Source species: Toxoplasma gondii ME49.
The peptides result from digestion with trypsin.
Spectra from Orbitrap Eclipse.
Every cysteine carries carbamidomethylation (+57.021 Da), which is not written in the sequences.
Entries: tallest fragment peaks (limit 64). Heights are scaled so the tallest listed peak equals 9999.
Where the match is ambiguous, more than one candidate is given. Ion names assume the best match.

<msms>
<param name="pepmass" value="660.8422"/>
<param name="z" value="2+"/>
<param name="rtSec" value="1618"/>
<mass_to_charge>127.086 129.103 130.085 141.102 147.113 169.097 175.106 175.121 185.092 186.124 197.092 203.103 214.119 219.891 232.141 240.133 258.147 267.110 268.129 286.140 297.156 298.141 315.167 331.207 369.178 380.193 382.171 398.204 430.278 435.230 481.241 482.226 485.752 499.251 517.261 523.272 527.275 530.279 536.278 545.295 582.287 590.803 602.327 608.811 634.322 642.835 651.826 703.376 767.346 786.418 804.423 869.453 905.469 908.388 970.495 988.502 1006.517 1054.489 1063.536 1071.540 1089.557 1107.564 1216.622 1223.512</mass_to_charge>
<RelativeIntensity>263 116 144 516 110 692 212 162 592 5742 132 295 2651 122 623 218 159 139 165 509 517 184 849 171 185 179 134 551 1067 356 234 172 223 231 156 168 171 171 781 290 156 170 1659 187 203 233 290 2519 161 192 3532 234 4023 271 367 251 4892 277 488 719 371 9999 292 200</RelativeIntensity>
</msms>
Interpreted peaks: {"y1": 175.121, "int(TT-H2O)": 185.092, "a2": 186.124, "b2-NH3": 197.092, "int(TT)": 203.103, "b2": 214.119, "y2": 232.141, "b3-H2O": 297.156, "b3-NH3": 298.141, "b3": 315.167, "y3": 331.207, "b4-H2O": 398.204, "y4": 430.278, "b5-H2O": 499.251, "b5": 517.261, "y6": 602.327, "y7": 703.376, "y8-H2O": 786.418, "y8": 804.423, "y9": 905.469, "y10-H2O": 988.502, "y10": 1006.517, "b11-H2O": 1071.540, "y11": 1107.564}
Top hit: NVTTTTTGDVVGR (99%)
Modified residues: none | Chemical formula: C53H93N17O22 | Calculated mass: 1319.6681 Da | Error: +1.3 ppm | Intensity explained: 80% | Backbone bonds with an ion: 10 of 12 | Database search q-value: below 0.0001 | Protein match: Ribosome production factor 2 homolog (TGME49_232520, A0A125YQE2) | Precursor neutral mass: 1319.670 Da